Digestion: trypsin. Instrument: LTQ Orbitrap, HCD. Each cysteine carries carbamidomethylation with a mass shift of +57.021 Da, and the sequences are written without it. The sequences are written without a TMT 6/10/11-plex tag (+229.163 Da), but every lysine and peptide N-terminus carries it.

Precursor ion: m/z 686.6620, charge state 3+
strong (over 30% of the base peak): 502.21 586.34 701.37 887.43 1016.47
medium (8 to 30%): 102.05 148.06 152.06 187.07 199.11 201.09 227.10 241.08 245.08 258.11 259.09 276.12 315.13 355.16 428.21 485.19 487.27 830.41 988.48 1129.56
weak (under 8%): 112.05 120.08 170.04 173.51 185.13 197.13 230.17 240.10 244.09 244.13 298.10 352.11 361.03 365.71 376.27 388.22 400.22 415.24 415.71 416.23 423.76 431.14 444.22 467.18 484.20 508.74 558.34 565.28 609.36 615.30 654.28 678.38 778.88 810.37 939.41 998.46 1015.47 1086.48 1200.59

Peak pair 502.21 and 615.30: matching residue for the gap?
The gap is 113.09, which matches leucine or isoleucine (L/I), residue mass 113.08.

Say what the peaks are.
102.05  imm(E)
148.06  y1
185.13  IA internal
187.07  EG internal
199.11  PE-CO internal
201.09  EA internal
227.10  PE internal
230.17  cleaved tag
244.09  EN internal
245.08  DE internal
258.11  y2-H2O
259.09  y2-NH3
276.12  y2
315.13  AEN internal
355.16  PEQ internal
416.23  b2
428.21  IAEN internal
431.14  DEGE internal
484.20  y4-H2O
485.19  y4-NH3
487.27  b3
502.21  y4
558.34  a4
586.34  b4
615.30  y5
701.37  b5
830.41  b6
887.43  b7
988.48  a8
998.46  b8-H2O
1016.47  b8
1129.56  b9
1200.59  b10

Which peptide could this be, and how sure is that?
GEAVDEGEIAENLPEQE (prob. 0.99)

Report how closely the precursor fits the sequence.
With a calculated m/z of 686.6619, the error comes to +0.1 ppm.